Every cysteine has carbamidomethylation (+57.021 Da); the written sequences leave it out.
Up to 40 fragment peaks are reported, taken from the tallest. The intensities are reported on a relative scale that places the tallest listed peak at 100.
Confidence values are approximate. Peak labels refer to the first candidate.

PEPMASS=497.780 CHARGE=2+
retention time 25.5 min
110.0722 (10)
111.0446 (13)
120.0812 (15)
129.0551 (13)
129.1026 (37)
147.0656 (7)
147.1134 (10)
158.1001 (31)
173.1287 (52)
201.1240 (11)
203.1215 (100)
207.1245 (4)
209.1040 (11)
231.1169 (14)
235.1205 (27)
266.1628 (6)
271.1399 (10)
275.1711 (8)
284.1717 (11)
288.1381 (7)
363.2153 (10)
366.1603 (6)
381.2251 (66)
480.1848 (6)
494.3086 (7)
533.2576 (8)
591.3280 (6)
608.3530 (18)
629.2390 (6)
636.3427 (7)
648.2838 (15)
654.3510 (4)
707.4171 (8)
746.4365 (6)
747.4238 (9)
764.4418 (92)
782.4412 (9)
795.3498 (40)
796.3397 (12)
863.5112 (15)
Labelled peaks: 147.11 (y1), 284.17 (y2), 381.23 (y3), 494.31 (y4), 608.35 (y5), 707.42 (y6), 764.44 (y7), 863.51 (y8), 231.12 (b2), 288.14 (b3), 129.10 (y1-H2O), 266.16 (y2-H2O), 363.22 (y3-H2O), 591.33 (y5-NH3), 203.12 (a2), 207.12 (internal PH-CO), 235.12 (internal PH), 271.14 (internal GVN), 110.07 (immonium H)
What it could be: {"MVGVNLPHK": "99%"}
Formula: C44H75N13O11S; Monoisotopic mass: 993.5430 Da; Share of listed intensity explained: 61%; Cleavages seen: 8 of 8; Protein match: Phosphoglycerate kinase 2 (PGK2, P07205); Location: 176-184; Observed mass: 993.545 Da

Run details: Taxonomy: Homo sapiens. Fragmentation technique: HCD.